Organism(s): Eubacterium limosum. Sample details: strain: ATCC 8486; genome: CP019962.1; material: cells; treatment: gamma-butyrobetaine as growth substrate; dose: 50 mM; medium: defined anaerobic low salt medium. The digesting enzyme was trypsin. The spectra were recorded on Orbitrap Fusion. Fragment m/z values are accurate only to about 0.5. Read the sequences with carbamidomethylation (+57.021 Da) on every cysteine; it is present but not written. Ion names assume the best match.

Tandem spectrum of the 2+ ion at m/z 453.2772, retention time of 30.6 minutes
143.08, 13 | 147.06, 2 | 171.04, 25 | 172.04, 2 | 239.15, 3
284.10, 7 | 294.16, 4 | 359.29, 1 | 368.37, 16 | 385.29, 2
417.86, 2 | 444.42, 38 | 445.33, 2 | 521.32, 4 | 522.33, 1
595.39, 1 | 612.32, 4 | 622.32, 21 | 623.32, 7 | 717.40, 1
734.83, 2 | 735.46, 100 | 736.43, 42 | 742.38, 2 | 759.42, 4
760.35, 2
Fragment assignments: 147.06 (y1+ +K); 294.16 (y2+ +F); 521.32 (y4+ +NL); 622.32 (y5+ +T); 735.46 (y6+ +L); 368.37 (y6++); 171.04 (b2+ +AV); 284.10 (b3+ +L); 385.29 (b4+ +T); 612.32 (b6+ +NL); 759.42 (b7+ +F); 717.40 (y6-H2O+); 143.08 (a2+); 444.42 (prec-H2O++); 522.33 (y4+ iso1); 623.32 (y5+ iso1); 736.43 (y6+ iso1); 760.35 (b7+ iso1)
Candidates:
- AVLTNLFK (prob. 99%)
Mods: none
Elemental formula: C43H72N10O11
Calculated monoisotopic mass: 904.5382 Da
Precursor mass error: +1.8 ppm
Intensity explained: 95%
Bonds covered: 5 of 7
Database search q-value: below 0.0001
Neutral mass: 904.540 Da